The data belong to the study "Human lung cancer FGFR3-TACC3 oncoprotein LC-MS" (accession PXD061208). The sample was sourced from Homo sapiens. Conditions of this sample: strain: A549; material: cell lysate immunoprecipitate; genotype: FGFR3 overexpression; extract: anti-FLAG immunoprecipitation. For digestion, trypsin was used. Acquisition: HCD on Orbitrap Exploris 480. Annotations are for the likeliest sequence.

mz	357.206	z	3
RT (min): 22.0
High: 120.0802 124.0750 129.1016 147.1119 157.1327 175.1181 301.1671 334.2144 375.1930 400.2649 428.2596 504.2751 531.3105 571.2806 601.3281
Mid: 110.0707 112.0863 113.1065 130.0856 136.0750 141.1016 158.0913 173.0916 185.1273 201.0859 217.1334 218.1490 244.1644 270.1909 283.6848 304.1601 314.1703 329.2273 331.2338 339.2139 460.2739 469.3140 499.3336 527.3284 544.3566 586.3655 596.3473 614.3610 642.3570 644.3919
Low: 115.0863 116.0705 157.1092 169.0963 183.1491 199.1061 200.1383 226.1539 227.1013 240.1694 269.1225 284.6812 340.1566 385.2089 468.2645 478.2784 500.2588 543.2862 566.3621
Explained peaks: 175.1181 y1 +R, 304.1601 y2 +E, 375.1930 y3 +A, 543.2862 y5 +S(-18.01)V, 642.3570 y6 +V, 270.1909 b2 +RI, 428.2596 b4 +SA, 527.3284 b5 +V, 596.3473 b6 +S(-18.01), 157.1092 y1-H2O, 158.0913 y1-NH3, 339.2139 b3-H2O, 329.2273 a3, 400.2649 a4, 499.3336 a5, 112.0863 imm(R-NH3)
Candidate: RISAVS(-18.01)VAER - 0.55 or RISAVSVAE(-18.01)R - 0.25 or something else - 0.20
Observed mass: 1068.596 Da